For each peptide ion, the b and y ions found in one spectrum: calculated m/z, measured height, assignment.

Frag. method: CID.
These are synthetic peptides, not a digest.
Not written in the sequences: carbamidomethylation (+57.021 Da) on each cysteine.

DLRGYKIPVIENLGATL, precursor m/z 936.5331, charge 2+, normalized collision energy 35
385.219	4	b3
442.241	2	b4
474.292	3	y5
578.348	2	b10 2+
588.335	7	y6
605.304	9	b5
634.385	3	y12 2+
642.869	5	b11 2+
699.891	12	b12 2+
715.916	1	y13 2+
717.378	9	y7
733.399	28	b6
744.427	2	y14 2+
756.433	10	b13 2+
784.943	5	b14 2+
820.462	25	b15 2+
822.478	7	y15 2+
830.462	7	y8
846.483	100	b7
870.986	42	b16 2+
879.020	58	y16 2+
943.536	2	b8
1026.583	58	y10
1042.604	23	b9
1139.667	8	y11
1155.688	29	b10
1267.762	4	y12
1284.731	21	b11
1398.774	7	b12
1487.847	2	y14
1511.858	3	b13

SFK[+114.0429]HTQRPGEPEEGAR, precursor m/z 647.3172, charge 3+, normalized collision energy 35
235.108	2	b2
303.178	11	y3
329.661	3	y6 2+
432.220	16	y4
471.220	6	y9 2+
477.246	36	b3
500.260	23	b7 2+
549.270	21	y10 2+
561.263	4	y5
577.297	8	b9 2+
613.300	24	y11 2+
614.305	22	b4
641.818	37	b10 2+
658.315	33	y6
663.823	68	y12 2+
690.344	1	b11 2+
715.352	6	b5
732.353	100	y13 2+
754.866	12	b12 2+
787.358	6	y7
819.387	13	b13 2+
843.411	2	b6
844.380	14	y8
847.898	4	b14 2+
853.422	39	y14 2+
883.416	9	b15 2+
926.956	2	y15 2+
941.432	26	y9
999.512	6	b7
1282.629	3	b10

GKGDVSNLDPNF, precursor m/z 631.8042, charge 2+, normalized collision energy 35
280.129	4	y2
358.172	2	b4
377.182	53	y3
457.241	9	b5
492.209	27	y4
544.273	5	b6
549.265	21	b11 2+
603.293	2	y11 2+
605.293	6	y5
658.315	4	b7
719.336	4	y6
771.400	35	b8
806.368	10	y7
886.427	100	b9
905.436	2	y8
983.479	2	b10
1077.485	2	y10
1097.522	4	b11

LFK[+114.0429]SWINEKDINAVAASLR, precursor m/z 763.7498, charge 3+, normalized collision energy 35
261.160	6	b2
288.203	2	y2
344.211	1	y7 2+
375.235	12	y3
388.708	1	b5 2+
401.233	1	y8 2+
445.250	2	b6 2+
446.272	27	y4
457.775	2	y9 2+
502.272	2	b7 2+
503.298	67	b3
515.288	2	y10 2+
517.309	84	y5
566.793	2	b8 2+
579.336	15	y11 2+
590.330	14	b4
616.378	69	y6
630.840	9	b9 2+
643.857	12	y12 2+
687.415	49	y7
688.354	57	b10 2+
700.878	38	y13 2+
744.896	61	b11 2+
776.409	13	b5
801.458	100	y8
837.436	21	b13 2+
850.460	29	y15 2+
886.970	31	b14 2+
889.493	29	b6
893.976	89	y16 2+
914.542	27	y9
922.489	23	b15 2+
958.007	18	b16 2+
1001.523	6	b17 2+
1003.536	8	b7
1015.045	50	y17 2+
1029.569	28	y10
1058.065	2	b18 2+
1088.579	5	y18 2+
1132.579	10	b8
1157.664	5	y11
1260.674	2	b9
1286.706	2	y12
1375.700	2	b10
1400.749	1	y13
1488.785	2	b11

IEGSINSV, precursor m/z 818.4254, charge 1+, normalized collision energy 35
243.134	5	b2
300.155	21	b3
319.161	10	y3
387.187	17	b4
432.245	13	y4
500.271	62	b5
519.277	7	y5
576.299	49	y6
614.314	74	b6
701.346	100	b7
705.341	10	y7

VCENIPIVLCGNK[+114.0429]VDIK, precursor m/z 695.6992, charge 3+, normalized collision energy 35
260.197	15	y2
358.719	1	y5 2+
375.224	6	y3
389.149	3	b3
415.740	2	y6 2+
444.251	2	y7 2+
474.292	4	y4
503.192	5	b4
524.266	6	y8 2+
580.808	10	y9 2+
616.276	16	b5
630.342	5	y10 2+
686.884	8	y11 2+
713.329	2	b6
716.430	2	y5
735.411	60	y12 2+
791.953	7	y13 2+
806.403	2	b13 2+
826.413	6	b7
830.473	2	y6
848.974	11	y14 2+
855.937	3	b14 2+
887.495	8	y7
913.496	100	y15 2+
925.481	8	b8
969.992	2	b16 2+
993.511	11	y16 2+
1038.565	2	b9
1047.525	8	y8
1160.609	5	y9
1259.678	1	y10
1469.814	2	y12

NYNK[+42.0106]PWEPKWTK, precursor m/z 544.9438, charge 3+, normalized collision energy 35
278.114	8	b2
330.161	2	b5 2+
392.156	2	b3
487.722	1	b7 2+
536.248	21	b8 2+
562.335	3	y4
621.338	19	y9 2+
659.388	3	y5
678.359	100	y10 2+
759.891	6	y11 2+
788.430	1	y6
1071.562	3	y8

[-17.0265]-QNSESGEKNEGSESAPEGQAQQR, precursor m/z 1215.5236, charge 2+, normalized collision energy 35
431.236	2	y3
442.157	1	b4
502.273	5	y4
529.189	2	b5
630.332	2	y5
687.353	29	y6
715.253	4	b7
807.829	1	b16 2+
816.396	2	y7
843.348	2	b8
858.401	13	y16 2+
900.861	1	b18 2+
913.449	100	y8
922.922	2	y17 2+
951.433	6	y18 2+
957.391	6	b9
984.486	19	y9
994.949	23	y19 2+
1059.470	4	y20 2+
1071.518	34	y10
1086.433	13	b10
1102.986	4	y21 2+
1143.455	2	b11
1200.560	8	y11
1287.592	8	y12
1344.614	31	y13
1359.530	4	b13
1446.562	2	b14
1473.656	13	y14
1517.599	7	b15
1587.699	19	y15
1715.794	3	y16
1743.694	7	b17
1928.774	1	b19

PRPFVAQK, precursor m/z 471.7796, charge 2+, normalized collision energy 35
147.113	21	y1
223.142	1	y4 2+
254.161	68	b2
275.171	9	y2
299.179	6	b5 2+
334.698	25	b6 2+
345.203	1	y6 2+
346.208	27	y3
351.214	2	b3
398.727	39	b7 2+
423.253	5	y7 2+
445.277	8	y4
498.282	12	b4
592.345	4	y5
597.351	69	b5
668.388	90	b6
689.398	72	y6
796.446	100	b7

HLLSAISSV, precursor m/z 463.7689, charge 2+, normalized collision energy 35
205.118	23	y2
292.150	45	y3
318.197	7	b6 2+
361.713	7	b7 2+
364.234	1	b3
405.234	17	y4
522.303	11	b5
635.388	100	b6
722.420	45	b7
809.452	31	b8

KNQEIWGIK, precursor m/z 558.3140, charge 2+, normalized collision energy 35
243.145	7	b2
260.197	10	y2
308.694	2	y5 2+
317.218	31	y3
371.204	19	b3
428.719	2	b7 2+
437.245	6	y7 2+
485.261	7	b8 2+
494.267	1	y8 2+
500.246	19	b4
503.298	66	y4
613.330	25	b5
616.382	30	y5
745.424	100	y6
799.410	24	b6
856.431	17	b7
873.483	24	y7
969.515	40	b8
987.526	7	y8

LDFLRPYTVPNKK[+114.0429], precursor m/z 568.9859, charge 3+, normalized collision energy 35
229.118	8	b2
261.156	2	y1
300.677	37	y4 2+
350.211	5	y5 2+
376.187	2	b3
389.251	1	y2
453.248	2	b7 2+
482.267	1	y7 2+
489.271	2	b4
503.294	2	y3
503.771	17	b8 2+
530.793	8	y8 2+
553.306	52	b9 2+
600.346	100	y4
601.832	31	b10 2+
608.844	10	y9 2+
645.372	3	b5
665.385	12	y10 2+
699.415	4	y5
738.920	71	y11 2+
796.433	13	y12 2+
800.462	1	y6
905.488	1	b7
1006.536	8	b8
1105.604	10	b9